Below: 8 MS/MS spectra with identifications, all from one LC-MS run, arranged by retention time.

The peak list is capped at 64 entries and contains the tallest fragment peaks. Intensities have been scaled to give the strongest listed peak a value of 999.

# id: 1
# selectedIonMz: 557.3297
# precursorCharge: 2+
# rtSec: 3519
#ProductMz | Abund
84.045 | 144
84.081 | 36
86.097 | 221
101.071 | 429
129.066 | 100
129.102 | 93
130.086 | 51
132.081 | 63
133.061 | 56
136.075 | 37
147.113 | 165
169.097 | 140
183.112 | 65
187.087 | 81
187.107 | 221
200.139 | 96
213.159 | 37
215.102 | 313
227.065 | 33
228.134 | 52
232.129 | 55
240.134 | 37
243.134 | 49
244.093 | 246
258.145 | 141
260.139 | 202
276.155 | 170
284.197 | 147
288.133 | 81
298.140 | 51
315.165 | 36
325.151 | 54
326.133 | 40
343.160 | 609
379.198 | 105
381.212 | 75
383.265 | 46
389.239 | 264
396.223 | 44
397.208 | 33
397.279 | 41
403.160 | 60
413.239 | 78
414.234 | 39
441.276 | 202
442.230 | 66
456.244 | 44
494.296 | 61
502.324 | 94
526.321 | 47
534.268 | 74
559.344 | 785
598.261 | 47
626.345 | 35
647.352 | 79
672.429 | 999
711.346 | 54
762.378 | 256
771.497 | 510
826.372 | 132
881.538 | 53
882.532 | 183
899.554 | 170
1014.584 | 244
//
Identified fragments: [(84.045, "E-H2O immonium"), (84.081, "K-NH3 immonium"), (86.097, "L/I immonium"), (101.071, "Q immonium"), (129.102, "y1-H2O"), (130.086, "y1-NH3"), (147.113, "y1"), (187.107, "a2"), (200.139, "internal-QV-CO"), (213.159, "internal-VL"), (215.102, "b2"), (228.134, "internal-QV"), (243.134, "internal-LE"), (244.093, "internal-DQ"), (258.145, "y2-H2O"), (276.155, "y2"), (284.197, "internal-LGL"), (315.165, "a3"), (325.151, "b3-H2O"), (326.133, "b3-NH3"), (343.160, "b3"), (383.265, "internal-VLGL"), (389.239, "y3"), (397.279, "internal-LGLL"), (413.239, "internal-GLLE"), (414.234, "a4"), (441.276, "y8-H2O^2"), (442.230, "b4"), (456.244, "internal-DQVL"), (502.324, "y4"), (559.344, "y5"), (672.429, "y6"), (771.497, "y7"), (881.538, "y8-H2O"), (882.532, "y8-NH3"), (899.554, "y8"), (1014.584, "y9")]
Likeliest peptide: VDQVLGLLEK - very high
Calculated monoisotopic mass: 1112.6441 Da
Backbone bonds with an ion: 9 of 9
Protein match: GPN-loop GTPase (SMACR_01093, A0A8S8ZJH5)
Protein positions: 100-109
Likely also present: TWDLFEM[Oxidation]R, charge 2, m/z 557.25; its peaks: b2 288.133, b3 403.160, y4 598.261, y5 711.346, y6 826.372

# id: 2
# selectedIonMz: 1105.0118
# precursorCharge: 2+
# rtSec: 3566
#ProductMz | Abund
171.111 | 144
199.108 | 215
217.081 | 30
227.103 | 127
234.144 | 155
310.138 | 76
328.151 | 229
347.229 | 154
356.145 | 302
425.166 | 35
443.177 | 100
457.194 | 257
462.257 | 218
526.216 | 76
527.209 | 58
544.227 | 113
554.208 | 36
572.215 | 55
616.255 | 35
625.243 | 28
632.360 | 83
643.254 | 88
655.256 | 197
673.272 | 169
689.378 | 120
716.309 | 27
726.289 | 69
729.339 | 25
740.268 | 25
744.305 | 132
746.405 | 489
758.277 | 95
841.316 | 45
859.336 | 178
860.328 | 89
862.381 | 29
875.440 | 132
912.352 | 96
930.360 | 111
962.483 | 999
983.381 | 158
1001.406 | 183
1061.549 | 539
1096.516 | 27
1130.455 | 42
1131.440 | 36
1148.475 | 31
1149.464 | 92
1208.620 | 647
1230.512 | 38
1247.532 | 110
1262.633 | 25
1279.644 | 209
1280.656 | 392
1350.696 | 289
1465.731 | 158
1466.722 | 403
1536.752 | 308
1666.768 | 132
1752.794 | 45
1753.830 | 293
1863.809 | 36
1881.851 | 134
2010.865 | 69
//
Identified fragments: [(171.111, "a2"), (199.108, "b2"), (217.081, "internal-ES"), (227.103, "internal-PE"), (234.144, "y2"), (310.138, "b3-H2O"), (328.151, "b3"), (347.229, "y3"), (356.145, "internal-PEE"), (443.177, "internal-PEES"), (457.194, "b4"), (462.257, "y4"), (526.216, "b5-H2O"), (544.227, "b5"), (632.360, "y6"), (643.254, "internal-PEESEA"), (655.256, "b6-H2O"), (673.272, "b6"), (689.378, "y7"), (716.309, "a7"), (726.289, "b7-H2O"), (744.305, "b7"), (746.405, "y8"), (841.316, "b8-H2O"), (859.336, "b8"), (875.440, "y9"), (912.352, "b9-H2O"), (930.360, "b9"), (962.483, "y10"), (983.381, "b10-H2O"), (1001.406, "b10"), (1061.549, "y11"), (1096.516, "prec-NH3^2"), (1130.455, "b11-H2O"), (1148.475, "b11"), (1208.620, "y12"), (1247.532, "b12"), (1262.633, "y13-NH3"), (1279.644, "y13"), (1350.696, "y14"), (1465.731, "y15"), (1536.752, "y16"), (1881.851, "y19")]
Likeliest peptide: TPEESEADAAFVSEGGGIDLSK - very high
Calculated monoisotopic mass: 2208.0070 Da
Backbone bonds with an ion: 18 of 21
Protein match: Tr-type G domain-containing protein (SMACR_07367, A0A8S8ZKA0)
Protein positions: 760-781

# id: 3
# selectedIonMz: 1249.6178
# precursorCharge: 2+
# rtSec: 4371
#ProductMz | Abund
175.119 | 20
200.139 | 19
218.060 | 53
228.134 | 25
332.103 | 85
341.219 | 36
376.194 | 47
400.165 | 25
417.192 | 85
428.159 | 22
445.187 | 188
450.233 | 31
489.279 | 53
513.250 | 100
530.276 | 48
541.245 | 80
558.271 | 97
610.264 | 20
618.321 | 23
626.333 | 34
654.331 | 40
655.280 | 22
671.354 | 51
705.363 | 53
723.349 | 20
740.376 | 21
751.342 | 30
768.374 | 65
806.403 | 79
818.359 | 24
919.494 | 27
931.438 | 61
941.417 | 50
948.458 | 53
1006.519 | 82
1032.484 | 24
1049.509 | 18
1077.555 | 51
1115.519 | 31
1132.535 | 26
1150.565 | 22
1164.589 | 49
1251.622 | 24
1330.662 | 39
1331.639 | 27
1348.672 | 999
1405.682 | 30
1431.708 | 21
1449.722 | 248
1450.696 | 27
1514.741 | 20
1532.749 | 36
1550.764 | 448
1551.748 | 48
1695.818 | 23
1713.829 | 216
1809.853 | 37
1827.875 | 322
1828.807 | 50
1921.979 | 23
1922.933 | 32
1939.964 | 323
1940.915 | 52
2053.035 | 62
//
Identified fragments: [(175.119, "y1"), (200.139, "internal-NL-CO"), (218.060, "b2"), (228.134, "internal-NL"), (332.103, "b3"), (341.219, "internal-NLI"), (376.194, "y3"), (417.192, "a4"), (428.159, "b4-NH3"), (445.187, "b4"), (489.279, "y4"), (530.276, "a5"), (541.245, "b5-NH3"), (558.271, "b5"), (618.321, "y5"), (654.331, "b6-NH3"), (671.354, "b6"), (768.374, "b7-NH3"), (806.403, "y7"), (919.494, "y8"), (931.438, "b8-NH3"), (948.458, "b8"), (1006.519, "y9"), (1032.484, "b9-NH3"), (1049.509, "b9"), (1077.555, "y10"), (1150.565, "b10"), (1164.589, "y11"), (1251.622, "y12"), (1330.662, "y13-H2O"), (1331.639, "y13-NH3"), (1348.672, "y13"), (1431.708, "y14-H2O"), (1449.722, "y14"), (1532.749, "y15-H2O"), (1550.764, "y15"), (1695.818, "y16-H2O"), (1713.829, "y16"), (1809.853, "y17-H2O"), (1827.875, "y17"), (1922.933, "y18-H2O")]
Likeliest peptide: GC[Carbamidomethyl]NLILNYTTPSSASLTSELSNR - very high
Calculated monoisotopic mass: 2497.2119 Da
Backbone bonds with an ion: 19 of 22
Protein match: Ketoreductase domain-containing protein (SMACR_05535, A0A8S8ZXI2)
Protein positions: 32-54

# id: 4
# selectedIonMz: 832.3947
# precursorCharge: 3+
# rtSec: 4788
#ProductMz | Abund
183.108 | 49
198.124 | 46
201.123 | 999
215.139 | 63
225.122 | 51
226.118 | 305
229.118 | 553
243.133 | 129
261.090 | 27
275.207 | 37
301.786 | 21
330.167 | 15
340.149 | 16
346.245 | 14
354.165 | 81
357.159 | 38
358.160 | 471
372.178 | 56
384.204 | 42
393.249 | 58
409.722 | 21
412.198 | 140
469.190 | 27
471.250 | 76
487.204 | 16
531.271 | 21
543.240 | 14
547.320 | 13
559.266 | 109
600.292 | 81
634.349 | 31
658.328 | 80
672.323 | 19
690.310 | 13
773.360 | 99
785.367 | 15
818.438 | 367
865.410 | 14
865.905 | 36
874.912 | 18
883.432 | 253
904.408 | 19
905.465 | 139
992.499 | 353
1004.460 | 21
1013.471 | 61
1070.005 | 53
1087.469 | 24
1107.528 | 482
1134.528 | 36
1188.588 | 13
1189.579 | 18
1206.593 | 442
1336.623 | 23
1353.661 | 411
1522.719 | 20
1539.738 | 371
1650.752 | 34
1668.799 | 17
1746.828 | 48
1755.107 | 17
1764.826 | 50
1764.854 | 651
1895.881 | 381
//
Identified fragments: [(198.124, "internal-PQ-CO"), (201.123, "a2"), (215.139, "internal-LE-CO"), (225.122, "internal-LE-H2O"), (226.118, "internal-PQ"), (229.118, "b2"), (243.133, "internal-LE"), (261.090, "internal-EM"), (275.207, "y2"), (330.167, "a3"), (340.149, "b3-H2O"), (346.245, "y3"), (354.165, "internal-ELE-H2O"), (357.159, "internal-MPQ"), (358.160, "b3"), (372.178, "internal-ELE"), (409.722, "y8^2"), (412.198, "internal-PQW"), (471.250, "b4"), (543.240, "internal-MPQW"), (547.320, "y5"), (559.266, "internal-PQWF"), (600.292, "b5"), (634.349, "y6"), (773.360, "internal-PQWFVD"), (818.438, "y8"), (905.465, "y9"), (992.499, "y10"), (1004.460, "y18-NH3^2"), (1107.528, "y11"), (1188.588, "y12-H2O"), (1189.579, "y12-NH3"), (1206.593, "y12"), (1336.623, "y13-NH3"), (1353.661, "y13"), (1522.719, "y14-NH3"), (1539.738, "y14"), (1746.828, "y16-H2O"), (1764.854, "y16"), (1895.881, "y17")]
Likeliest peptide: DLELEMPQWFVDSSPSSSNAKK - very high
Calculated monoisotopic mass: 2494.1686 Da
Backbone bonds with an ion: 16 of 21
Protein match: Enoyl reductase (ER) domain-containing protein (SMACR_00250, A0A8S9A423)
Protein positions: 160-181

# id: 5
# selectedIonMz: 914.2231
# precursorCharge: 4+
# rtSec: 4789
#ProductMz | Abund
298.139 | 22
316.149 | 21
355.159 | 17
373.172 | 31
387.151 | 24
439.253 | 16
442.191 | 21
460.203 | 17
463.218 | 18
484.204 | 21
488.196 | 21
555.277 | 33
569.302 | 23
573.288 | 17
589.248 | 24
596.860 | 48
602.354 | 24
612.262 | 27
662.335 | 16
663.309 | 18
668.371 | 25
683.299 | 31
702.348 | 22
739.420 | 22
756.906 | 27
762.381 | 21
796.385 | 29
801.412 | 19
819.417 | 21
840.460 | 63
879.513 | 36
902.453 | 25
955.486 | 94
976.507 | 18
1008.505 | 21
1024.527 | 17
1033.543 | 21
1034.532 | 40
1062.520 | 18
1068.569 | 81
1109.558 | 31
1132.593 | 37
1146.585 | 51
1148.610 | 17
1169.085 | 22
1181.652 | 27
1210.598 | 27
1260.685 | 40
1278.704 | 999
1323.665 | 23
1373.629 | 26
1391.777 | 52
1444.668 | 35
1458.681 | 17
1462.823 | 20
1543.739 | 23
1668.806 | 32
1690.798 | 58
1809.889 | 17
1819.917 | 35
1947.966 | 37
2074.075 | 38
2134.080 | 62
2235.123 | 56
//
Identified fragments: [(298.139, "internal-SID-H2O"), (316.149, "internal-SID"), (355.159, "b4-H2O"), (373.172, "b4"), (387.151, "internal-EEQ"), (439.253, "internal-PLID"), (442.191, "b5-H2O"), (460.203, "b5"), (463.218, "internal-DSLF"), (484.204, "internal-QPEE"), (555.277, "b6-H2O"), (569.302, "y5"), (573.288, "b6"), (612.262, "internal-PEEQQ"), (668.371, "y6"), (683.299, "internal-PEEQQA"), (702.348, "b7-H2O"), (801.412, "b8-H2O"), (819.417, "b8"), (840.460, "y8"), (955.486, "y9"), (1068.569, "y10"), (1181.652, "y11"), (1260.685, "y12-H2O"), (1278.704, "y12"), (1391.777, "y13"), (1462.823, "y14"), (2074.075, "y19")]
Likeliest peptide: GSIDSLFVVTTM[Oxidation]GKQPEEQQAIPLIDTAVEHGVK - high
Calculated monoisotopic mass: 3652.8658 Da
Backbone bonds with an ion: 14 of 33
Protein match: NmrA-like domain-containing protein (SMACR_05656, A0A8S8ZG92)
Protein positions: 79-112

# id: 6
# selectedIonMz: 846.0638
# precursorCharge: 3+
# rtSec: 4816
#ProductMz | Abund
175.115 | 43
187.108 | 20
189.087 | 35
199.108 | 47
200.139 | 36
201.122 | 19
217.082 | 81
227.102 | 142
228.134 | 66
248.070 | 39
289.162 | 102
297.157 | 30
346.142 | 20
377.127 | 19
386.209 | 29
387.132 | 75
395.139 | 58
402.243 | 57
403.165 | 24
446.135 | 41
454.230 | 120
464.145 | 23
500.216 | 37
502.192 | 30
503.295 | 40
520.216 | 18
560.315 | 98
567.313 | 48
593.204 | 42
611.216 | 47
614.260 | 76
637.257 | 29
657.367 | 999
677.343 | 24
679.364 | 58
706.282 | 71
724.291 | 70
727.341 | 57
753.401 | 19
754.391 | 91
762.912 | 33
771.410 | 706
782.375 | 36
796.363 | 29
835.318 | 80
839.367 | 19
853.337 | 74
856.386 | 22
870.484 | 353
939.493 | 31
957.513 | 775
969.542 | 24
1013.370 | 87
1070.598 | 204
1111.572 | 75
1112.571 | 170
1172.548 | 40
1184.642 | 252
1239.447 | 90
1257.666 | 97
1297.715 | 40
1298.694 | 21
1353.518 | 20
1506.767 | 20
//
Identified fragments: [(187.108, "internal-SV"), (189.087, "a2"), (199.108, "internal-PE-CO"), (200.139, "internal-LN-CO"), (201.122, "internal-LS"), (217.082, "b2"), (227.102, "internal-PE"), (228.134, "internal-LN"), (248.070, "internal-SC[Carbamidomethyl]"), (289.162, "y3"), (377.127, "internal-SC[Carbamidomethyl]F-H2O"), (386.209, "y8^2"), (387.132, "internal-EC[Carbamidomethyl]P"), (395.139, "internal-SC[Carbamidomethyl]F"), (402.243, "y4"), (403.165, "internal-LEC[Carbamidomethyl]"), (446.135, "b4-H2O"), (454.230, "internal-PELN"), (464.145, "b4"), (500.216, "internal-LEC[Carbamidomethyl]P"), (503.295, "y5"), (560.315, "y6"), (567.313, "internal-PELNL"), (593.204, "b5-H2O"), (611.216, "b5"), (657.367, "y7"), (706.282, "b6-H2O"), (724.291, "b6"), (753.401, "y8-H2O"), (754.391, "y8-NH3"), (771.410, "y8"), (835.318, "b7-H2O"), (853.337, "b7"), (870.484, "y9"), (939.493, "y10-H2O"), (957.513, "y10"), (1013.370, "b8"), (1070.598, "y11"), (1184.642, "y12"), (1239.447, "b10"), (1297.715, "y13")]
Likeliest peptide: SESC[Carbamidomethyl]FLEC[Carbamidomethyl]PELNLSVNPGTLGGR - very high
Calculated monoisotopic mass: 2535.1734 Da
Backbone bonds with an ion: 17 of 22
Protein match: Zinc finger ZPR1-type domain-containing protein (SMACR_06257, A0A8S8ZHM8)
Protein positions: 396-418

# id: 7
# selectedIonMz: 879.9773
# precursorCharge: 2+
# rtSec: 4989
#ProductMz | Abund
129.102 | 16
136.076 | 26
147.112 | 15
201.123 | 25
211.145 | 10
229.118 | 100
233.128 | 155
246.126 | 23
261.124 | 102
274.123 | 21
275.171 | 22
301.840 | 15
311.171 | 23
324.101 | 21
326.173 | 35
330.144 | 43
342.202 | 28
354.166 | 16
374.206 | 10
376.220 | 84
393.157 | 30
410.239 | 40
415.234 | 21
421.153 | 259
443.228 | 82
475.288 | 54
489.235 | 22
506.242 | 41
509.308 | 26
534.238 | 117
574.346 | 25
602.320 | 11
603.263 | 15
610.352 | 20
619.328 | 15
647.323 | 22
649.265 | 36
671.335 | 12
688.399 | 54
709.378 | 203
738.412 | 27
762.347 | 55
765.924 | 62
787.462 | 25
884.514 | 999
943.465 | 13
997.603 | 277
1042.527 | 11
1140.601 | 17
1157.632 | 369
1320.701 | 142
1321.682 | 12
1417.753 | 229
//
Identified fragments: [(129.102, "y1-H2O"), (136.076, "Y immonium"), (147.112, "y1"), (201.123, "a2"), (211.145, "internal-LP"), (229.118, "b2"), (233.128, "internal-PY-CO"), (246.126, "internal-C[Carbamidomethyl]L-CO"), (261.124, "internal-PY"), (274.123, "internal-C[Carbamidomethyl]L"), (275.171, "y3"), (311.171, "internal-PVN"), (324.101, "internal-YC[Carbamidomethyl]"), (326.173, "internal-DLP"), (342.202, "b3"), (374.206, "internal-LPY"), (376.220, "y4"), (410.239, "internal-PVNV"), (421.153, "internal-PYC[Carbamidomethyl]"), (475.288, "y5"), (489.235, "internal-DLPY"), (509.308, "internal-PVNVV"), (534.238, "internal-LPYC[Carbamidomethyl]"), (574.346, "y6"), (602.320, "b5"), (610.352, "internal-PVNVVT"), (688.399, "y7"), (709.378, "y13^2"), (762.347, "b6"), (765.924, "y14^2"), (787.462, "y8"), (884.514, "y9"), (997.603, "y10"), (1140.601, "y11-NH3"), (1157.632, "y11"), (1320.701, "y12"), (1417.753, "y13")]
Likeliest peptide: IDLPYC[Carbamidomethyl]LPVNVVTGAK - very high
Calculated monoisotopic mass: 1757.9386 Da
Backbone bonds with an ion: 13 of 15
Protein match: Uncharacterized protein (SMACR_07132, A0A8S8ZXZ3)
Protein positions: 386-401

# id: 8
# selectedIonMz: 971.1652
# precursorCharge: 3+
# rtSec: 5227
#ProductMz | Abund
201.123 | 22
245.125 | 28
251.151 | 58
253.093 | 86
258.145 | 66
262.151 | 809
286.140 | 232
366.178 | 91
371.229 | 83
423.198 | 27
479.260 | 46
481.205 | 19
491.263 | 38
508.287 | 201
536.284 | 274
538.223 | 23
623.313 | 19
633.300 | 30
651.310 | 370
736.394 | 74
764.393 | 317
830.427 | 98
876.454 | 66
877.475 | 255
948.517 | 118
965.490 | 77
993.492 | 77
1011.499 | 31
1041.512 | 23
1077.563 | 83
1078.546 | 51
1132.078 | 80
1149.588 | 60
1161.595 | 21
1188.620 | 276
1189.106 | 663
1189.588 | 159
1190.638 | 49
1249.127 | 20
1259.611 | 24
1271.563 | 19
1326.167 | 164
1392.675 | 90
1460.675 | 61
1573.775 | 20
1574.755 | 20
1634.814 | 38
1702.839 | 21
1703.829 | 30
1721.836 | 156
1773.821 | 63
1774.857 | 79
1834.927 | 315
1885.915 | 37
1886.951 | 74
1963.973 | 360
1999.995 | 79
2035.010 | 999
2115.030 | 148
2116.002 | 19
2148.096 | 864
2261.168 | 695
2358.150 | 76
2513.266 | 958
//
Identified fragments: [(201.123, "internal-IS"), (245.125, "y2-NH3"), (251.151, "internal-LH"), (253.093, "internal-HD"), (258.145, "a3"), (262.151, "y2"), (286.140, "b3"), (366.178, "internal-DLH"), (423.198, "internal-GDLH"), (479.260, "internal-LHDL"), (481.205, "internal-DLHD"), (508.287, "a5"), (536.284, "b5"), (623.313, "a6"), (633.300, "b6-H2O"), (651.310, "b6"), (736.394, "a7"), (764.393, "b7"), (830.427, "y8"), (877.475, "b8"), (948.517, "b9"), (965.490, "prec-NH3^3"), (993.492, "y9"), (1041.512, "b18^2"), (1077.563, "b10"), (1149.588, "y10"), (1188.620, "y21^2"), (1190.638, "b11"), (1392.675, "y12"), (1634.814, "y14"), (1703.829, "y15-H2O"), (1721.836, "y15"), (1834.927, "y16"), (1963.973, "y17"), (2035.010, "y18"), (2148.096, "y19"), (2261.168, "y20"), (2358.150, "y21-H2O"), (2513.266, "y22")]
Likeliest peptide: LGDLHDLLAEISLENERYPAAITDSR - very high
Calculated monoisotopic mass: 2910.4723 Da
Backbone bonds with an ion: 15 of 25
Protein match: Tetratricopeptide SHNi-TPR domain-containing protein (SMACR_07816, A0A8S8ZRA2)
Protein positions: 258-283

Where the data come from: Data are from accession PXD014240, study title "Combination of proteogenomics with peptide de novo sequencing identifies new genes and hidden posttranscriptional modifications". Taxonomy: Sordaria macrospora. Conditions of this sample: strain: R19027 (wild type); genotype: wild type; genome: PRJNA391581; material: mycelium; time: 7 days; medium: BMM liquid medium; method: trypsin digestion, pH 8. Enzyme: trypsin.